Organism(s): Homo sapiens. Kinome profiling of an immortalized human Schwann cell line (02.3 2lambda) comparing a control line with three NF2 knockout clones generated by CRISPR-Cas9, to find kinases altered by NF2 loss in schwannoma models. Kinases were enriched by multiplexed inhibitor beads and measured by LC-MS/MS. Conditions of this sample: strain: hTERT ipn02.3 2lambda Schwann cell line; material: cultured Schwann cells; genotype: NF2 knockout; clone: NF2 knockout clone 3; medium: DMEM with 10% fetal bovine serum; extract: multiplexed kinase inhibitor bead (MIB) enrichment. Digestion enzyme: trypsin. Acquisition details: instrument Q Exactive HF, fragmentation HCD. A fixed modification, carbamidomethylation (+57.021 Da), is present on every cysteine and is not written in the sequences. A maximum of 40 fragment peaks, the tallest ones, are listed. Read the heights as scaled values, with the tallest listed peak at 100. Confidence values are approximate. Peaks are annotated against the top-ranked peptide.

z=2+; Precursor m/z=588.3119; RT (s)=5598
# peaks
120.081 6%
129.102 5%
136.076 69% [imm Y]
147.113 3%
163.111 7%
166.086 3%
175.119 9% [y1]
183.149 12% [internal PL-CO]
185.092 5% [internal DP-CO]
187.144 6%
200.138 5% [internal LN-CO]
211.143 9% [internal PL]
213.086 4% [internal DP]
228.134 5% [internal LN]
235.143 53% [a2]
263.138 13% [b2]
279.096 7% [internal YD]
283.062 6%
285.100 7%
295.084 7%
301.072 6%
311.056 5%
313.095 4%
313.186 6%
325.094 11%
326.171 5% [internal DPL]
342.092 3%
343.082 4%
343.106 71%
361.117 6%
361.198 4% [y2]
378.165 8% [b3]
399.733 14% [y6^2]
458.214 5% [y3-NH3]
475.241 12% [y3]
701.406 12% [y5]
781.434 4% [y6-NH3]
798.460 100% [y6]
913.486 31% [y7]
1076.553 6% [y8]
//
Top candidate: VYDPLLNWR (confidence 99%)
Modified residues: none | Theoretical neutral mass: 1174.6135 Da | Intensity explained: 70% | Backbone bonds with an ion: 7 of 8 | Protein match: Serine/threonine-protein kinase mTOR (MTOR, P42345) | Species: Homo sapiens | Precursor neutral mass: 1174.609 Da | Termini: one end was not made by the enzyme | Order not fixed by the main ion series: none